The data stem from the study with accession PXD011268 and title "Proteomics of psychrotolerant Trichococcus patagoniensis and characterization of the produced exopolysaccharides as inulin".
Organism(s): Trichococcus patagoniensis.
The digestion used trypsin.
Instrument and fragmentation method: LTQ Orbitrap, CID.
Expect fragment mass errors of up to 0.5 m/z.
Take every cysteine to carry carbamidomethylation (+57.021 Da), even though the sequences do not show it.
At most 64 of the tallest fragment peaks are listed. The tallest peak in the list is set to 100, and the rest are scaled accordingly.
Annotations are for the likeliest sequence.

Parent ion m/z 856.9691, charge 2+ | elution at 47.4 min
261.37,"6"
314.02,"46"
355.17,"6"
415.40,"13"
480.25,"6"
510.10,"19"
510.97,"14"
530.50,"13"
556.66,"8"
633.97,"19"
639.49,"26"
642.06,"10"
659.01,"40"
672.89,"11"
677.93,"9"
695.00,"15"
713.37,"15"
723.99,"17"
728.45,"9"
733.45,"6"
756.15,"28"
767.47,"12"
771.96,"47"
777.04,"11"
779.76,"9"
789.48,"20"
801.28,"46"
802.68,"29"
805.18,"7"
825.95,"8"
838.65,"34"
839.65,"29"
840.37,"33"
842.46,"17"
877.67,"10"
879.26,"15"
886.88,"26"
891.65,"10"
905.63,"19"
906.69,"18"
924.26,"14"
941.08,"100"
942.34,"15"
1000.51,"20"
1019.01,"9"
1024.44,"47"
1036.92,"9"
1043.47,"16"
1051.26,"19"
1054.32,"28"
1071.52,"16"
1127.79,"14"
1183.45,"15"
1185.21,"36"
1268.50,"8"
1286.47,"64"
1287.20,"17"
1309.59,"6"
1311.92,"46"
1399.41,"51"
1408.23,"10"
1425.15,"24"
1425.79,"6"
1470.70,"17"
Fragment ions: y5 = 659.01, y6 +I = 771.96, y9 +AEV = 1071.52, y10 +N = 1185.21, y11 +T = 1286.47, y12 +I = 1399.41, y13 +A = 1470.70, b3 +NQA = 314.02, b6 +ITN = 642.06, b9 +AEV = 941.08, b10 +I = 1054.32, b11 +E = 1183.45, y11-H2O = 1268.50, b5-H2O = 510.10, b7-H2O = 695.00, b9-NH3 = 924.26, b13-NH3 = 1408.23
Hits:
#1 NQAITNAEVIEELIR - firm, 99%
Calculated mass: 1711.9105 Da
Precursor mass error: +7.7 ppm
Cleavages seen: 8 of 14
From protein: Type I restriction enzyme endonuclease subunit (C8U37_10870, A0A2T5IL25)
Residues: 941-955
Order taken from the database: N1-Q2, A7-V9, E12-R15